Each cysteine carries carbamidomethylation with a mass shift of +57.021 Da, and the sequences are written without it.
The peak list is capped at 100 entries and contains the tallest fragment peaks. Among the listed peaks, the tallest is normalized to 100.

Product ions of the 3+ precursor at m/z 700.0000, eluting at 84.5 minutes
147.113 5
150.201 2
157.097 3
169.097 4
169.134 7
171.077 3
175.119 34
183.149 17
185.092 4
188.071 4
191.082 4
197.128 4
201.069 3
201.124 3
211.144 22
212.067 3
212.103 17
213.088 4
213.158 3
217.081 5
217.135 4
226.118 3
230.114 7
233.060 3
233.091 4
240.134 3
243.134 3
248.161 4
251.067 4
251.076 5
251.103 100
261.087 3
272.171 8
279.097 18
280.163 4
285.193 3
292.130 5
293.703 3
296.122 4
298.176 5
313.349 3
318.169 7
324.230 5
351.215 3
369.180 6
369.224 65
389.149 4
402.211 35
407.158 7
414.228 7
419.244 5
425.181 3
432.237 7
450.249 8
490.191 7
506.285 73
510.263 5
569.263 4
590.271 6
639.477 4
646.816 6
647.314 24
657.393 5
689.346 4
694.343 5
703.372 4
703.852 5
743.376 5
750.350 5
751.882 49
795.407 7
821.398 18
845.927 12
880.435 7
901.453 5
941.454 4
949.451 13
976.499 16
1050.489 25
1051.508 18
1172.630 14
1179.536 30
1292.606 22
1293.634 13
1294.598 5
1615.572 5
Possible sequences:
* DYQTSPLLETQAEDHPPR as its M+1 isotope 90%
Calculated monoisotopic mass: 2095.9811 Da | Share of listed intensity explained: 69% | Source protein: Scinderin (SCIN, Q9Y6U3) | Protein's organism: Homo sapiens | Observed mass: 2096.978 Da (M+1 peak) | Stretches of unproven order: D1-Y2, P6-L7, E13-D14
Fragment matches: {"internal SP-CO": 157.097, "y1": 175.119, "internal PL-CO": 183.149, "internal SP": 185.092, "internal PL": 211.144, "internal QT-H2O": 212.103, "internal QT": 230.114, "internal LE": 243.134, "a2": 251.103, "b2-H2O": 261.087, "y2": 272.171, "b2": 279.097, "internal SPL-H2O": 280.163, "internal YQ": 292.130, "internal SPL": 298.176, "internal PLL": 324.230, "y3-H2O": 351.215, "y3": 369.224, "b3-H2O": 389.149, "b3": 407.158, "b4-H2O": 490.191, "y4": 506.285, "y10(2+)": 590.271, "y11(2+)": 646.816, "y11(2+) 13C": 647.314, "y12-H2O(2+)": 694.343, "y13-NH3(2+)": 743.376, "y6": 750.350, "y13(2+)": 751.882, "y14(2+)": 795.407, "y7": 821.398, "y15(2+)": 845.927, "y16-NH3(2+)": 901.453, "y8": 949.451, "y9": 1050.489, "y10": 1179.536, "y11": 1292.606}

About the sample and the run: The sample analysed here came from Homo sapiens. Recorded for this sample: material: colon mucosa biopsy (sigmoid); clinical group: healthy control; method: nanoLC C18, Q Exactive Plus, positive DDA, label-free. The proteins were cleaved with trypsin. Spectra were acquired by HCD fragmentation.